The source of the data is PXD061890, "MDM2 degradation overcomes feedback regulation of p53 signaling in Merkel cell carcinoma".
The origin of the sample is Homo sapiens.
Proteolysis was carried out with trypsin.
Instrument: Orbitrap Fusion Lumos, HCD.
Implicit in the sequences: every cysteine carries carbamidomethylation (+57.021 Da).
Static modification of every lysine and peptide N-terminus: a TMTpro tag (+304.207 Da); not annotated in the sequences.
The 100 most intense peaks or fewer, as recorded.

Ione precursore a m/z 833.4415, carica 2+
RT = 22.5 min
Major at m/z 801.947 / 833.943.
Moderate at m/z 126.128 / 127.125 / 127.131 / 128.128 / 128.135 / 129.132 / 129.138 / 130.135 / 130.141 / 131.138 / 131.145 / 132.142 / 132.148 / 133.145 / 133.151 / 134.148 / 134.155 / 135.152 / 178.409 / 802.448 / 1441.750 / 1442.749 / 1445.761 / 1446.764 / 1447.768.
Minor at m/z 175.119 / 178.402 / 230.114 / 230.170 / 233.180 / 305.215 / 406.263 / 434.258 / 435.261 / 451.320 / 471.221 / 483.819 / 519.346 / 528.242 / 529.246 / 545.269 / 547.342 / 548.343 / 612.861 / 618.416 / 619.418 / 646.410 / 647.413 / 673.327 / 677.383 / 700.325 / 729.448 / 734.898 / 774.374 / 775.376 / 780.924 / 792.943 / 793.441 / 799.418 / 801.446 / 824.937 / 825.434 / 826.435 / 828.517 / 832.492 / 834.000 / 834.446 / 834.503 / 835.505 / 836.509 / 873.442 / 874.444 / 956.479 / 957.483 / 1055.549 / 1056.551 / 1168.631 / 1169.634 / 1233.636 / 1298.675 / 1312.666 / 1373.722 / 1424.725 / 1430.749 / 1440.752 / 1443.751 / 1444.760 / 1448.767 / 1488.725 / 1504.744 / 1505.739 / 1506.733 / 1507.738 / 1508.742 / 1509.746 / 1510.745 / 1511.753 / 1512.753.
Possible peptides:
* EIVM[Oxidation]VTQGPSER (fairly high)
Modified residues: oxidation on M4 | Theoretical neutral mass: 1664.8728 Da | Intensity explained: 46% | Backbone bonds with an ion: 8 of 11 | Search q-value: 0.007 | Protein's organism: Homo sapiens | Order taken from the database: G8-E11
Fragment annotation:
y1+ 175.119
y5+ 545.269
y6+ 673.327
y7+ 774.374
y8+ 873.442
b1+ 434.258
b2+ 547.342
b3+ 646.410
y4-NH3+ 471.221
y5-NH3+ 528.242
y9-CH4SO+ 956.479
y10-CH4SO+ 1055.549
y11-CH4SO+ 1168.631
b4-CH4SO+ 729.448
b5-CH4SO+ 828.517
a1+ 406.263
a2+ 519.346
a3+ 618.416
prec-CH4SO++ 801.446
prec-NH3++ 824.937
intact tag 305.215
tag reporter 126.128
tag reporter 127.125
tag reporter 127.131
tag reporter 128.128
tag reporter 128.135
tag reporter 129.132
tag reporter 129.138
tag reporter 130.135
tag reporter 130.141
tag reporter 131.138
tag reporter 131.145
tag reporter 132.142
tag reporter 132.148
tag reporter 133.145
tag reporter 133.151
tag reporter 134.148
tag reporter 134.155
tag reporter 135.152
b1+ M+1 435.261
y5-NH3+ M+1 529.246
a3+ M+1 619.418
b3+ M+1 647.413
y7+ M+1 775.376
prec-NH3++ M+1 825.434